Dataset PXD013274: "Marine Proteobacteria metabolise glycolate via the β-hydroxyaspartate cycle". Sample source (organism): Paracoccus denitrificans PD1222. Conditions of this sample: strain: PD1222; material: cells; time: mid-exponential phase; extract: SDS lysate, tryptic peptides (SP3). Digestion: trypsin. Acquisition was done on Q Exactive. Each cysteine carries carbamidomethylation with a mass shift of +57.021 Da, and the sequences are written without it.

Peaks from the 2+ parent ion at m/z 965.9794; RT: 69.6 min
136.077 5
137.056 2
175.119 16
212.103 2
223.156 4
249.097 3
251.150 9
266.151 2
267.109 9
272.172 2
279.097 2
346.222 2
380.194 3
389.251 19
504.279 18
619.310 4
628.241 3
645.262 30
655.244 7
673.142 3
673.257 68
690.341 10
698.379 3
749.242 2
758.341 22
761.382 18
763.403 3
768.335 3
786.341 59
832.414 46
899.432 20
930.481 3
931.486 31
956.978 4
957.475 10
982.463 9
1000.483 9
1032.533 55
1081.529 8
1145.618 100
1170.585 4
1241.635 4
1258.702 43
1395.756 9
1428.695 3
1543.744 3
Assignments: 175.119: y1 | 389.251: y3 | 504.279: y4 | 619.310: y5 | 690.341: y6 | 761.382: y7 | 832.414: y8 | 931.486: y9 | 1032.533: y10 | 1145.618: y11 | 1258.702: y12 | 1395.756: y13 | 698.379: y13^2+ | 673.257: b6 | 786.341: b7 | 899.432: b8 | 1000.483: b9 | 1170.585: b11 | 655.244: b6-H2O | 768.335: b7-H2O | 982.463: b9-H2O | 1081.529: b10-H2O | 645.262: a6 | 956.978: precursor-H2O^2+ | 957.475: precursor-NH3^2+ | 223.156: int. HI-CO | 249.097: int. EH-H2O | 251.150: int. HI | 267.109: int. EH | 279.097: int. YD | 380.194: int. EHI | 136.077: imm. Y
Candidates, best first: {"AGYDEHILTVAAADDTLR": "almost certain, 99%"}
PTMs: none | Formula: C83H131N23O30 | Monoisotopic mass: 1929.9432 Da | Matched intensity: 92% | Cleavages seen: 12 of 17 | Taxon: Paracoccus denitrificans | Observed mass: 1929.944 Da | Order taken from the database: A1-E5, T16-L17